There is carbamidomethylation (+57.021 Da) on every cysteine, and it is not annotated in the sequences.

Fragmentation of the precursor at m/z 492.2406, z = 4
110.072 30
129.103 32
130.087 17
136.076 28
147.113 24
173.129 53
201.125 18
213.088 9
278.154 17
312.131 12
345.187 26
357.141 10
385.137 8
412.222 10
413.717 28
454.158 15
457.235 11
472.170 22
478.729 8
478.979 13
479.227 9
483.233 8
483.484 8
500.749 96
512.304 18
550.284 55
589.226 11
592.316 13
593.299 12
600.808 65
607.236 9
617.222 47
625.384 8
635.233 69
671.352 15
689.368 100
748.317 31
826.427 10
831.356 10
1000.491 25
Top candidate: DGTESYLTVSSHPNSLMK, probability 0.99
Mods: none | Intensity explained: 81% | Bond coverage: 9 of 17 | Source protein: Serine/threonine-protein kinase PLK1 (PLK1, P53350) | Location: 457-474 | Precursor neutral mass: 1964.933 Da
Fragment assignments: imm(H) (110.072) | y1-H2O (129.103) | y1-NH3 (130.087) | imm(Y) (136.076) | y1 (147.113) | TV-CO internal (173.129) | TV internal (201.125) | y2 (278.154) | SSH internal (312.131) | y6^2+ (345.187) | b4-H2O (385.137) | PNSL internal (412.222) | y7^2+ (413.717) | y8^2+ (457.235) | b5-H2O (472.170) | y9^2+ (500.749) | y10^2+ (550.284) | y5 (592.316) | y11^2+ (600.808) | b6-H2O (635.233) | y6-H2O (671.352) | y6 (689.368) | b7-H2O (748.317) | y7 (826.427) | y9 (1000.491)

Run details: In terms of species, the sample is from Homo sapiens. The digesting enzyme was trypsin. The experiment used HCD for fragmentation.